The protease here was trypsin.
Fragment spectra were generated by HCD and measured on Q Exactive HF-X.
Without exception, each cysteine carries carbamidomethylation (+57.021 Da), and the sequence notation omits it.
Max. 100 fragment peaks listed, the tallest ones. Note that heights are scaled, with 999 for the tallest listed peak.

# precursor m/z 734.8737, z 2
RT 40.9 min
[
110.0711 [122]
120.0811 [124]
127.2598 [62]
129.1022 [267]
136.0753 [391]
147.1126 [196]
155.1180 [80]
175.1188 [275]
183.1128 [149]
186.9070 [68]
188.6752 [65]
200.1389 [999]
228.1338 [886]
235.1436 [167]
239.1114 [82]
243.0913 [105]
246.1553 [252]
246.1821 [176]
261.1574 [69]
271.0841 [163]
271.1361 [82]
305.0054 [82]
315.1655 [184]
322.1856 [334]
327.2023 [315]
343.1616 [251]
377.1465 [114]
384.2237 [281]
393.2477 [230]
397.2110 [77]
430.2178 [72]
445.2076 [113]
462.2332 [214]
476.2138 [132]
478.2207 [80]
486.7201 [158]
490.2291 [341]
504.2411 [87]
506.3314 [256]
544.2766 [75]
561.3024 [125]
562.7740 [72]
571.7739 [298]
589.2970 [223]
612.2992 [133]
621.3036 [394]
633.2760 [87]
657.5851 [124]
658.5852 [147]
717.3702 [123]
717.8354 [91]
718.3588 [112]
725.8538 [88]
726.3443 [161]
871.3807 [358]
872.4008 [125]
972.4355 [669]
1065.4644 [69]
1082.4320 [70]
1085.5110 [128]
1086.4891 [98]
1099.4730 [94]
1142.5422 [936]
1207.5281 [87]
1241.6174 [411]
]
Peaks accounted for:
175.12 → y1
246.16 → y2
504.24 → y4
633.28 → y5
871.38 → y7
972.44 → y8
486.72 → y8^2
1241.62 → y11
621.30 → y11^2
228.13 → b2
612.30 → b11^2
200.14 → a2
725.85 → precursor-H2O^2
110.07 → imm H
Best hit: NLIGVTHTEEEAR
Assignment confidence: 99%
PTMs: none | Molecular formula: C61H101N19O23 | Error: +0.7 ppm | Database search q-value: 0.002 | Precursor neutral mass: 1467.733 Da | Stretches of unproven order: N1-L2, I3-V5, H7-T8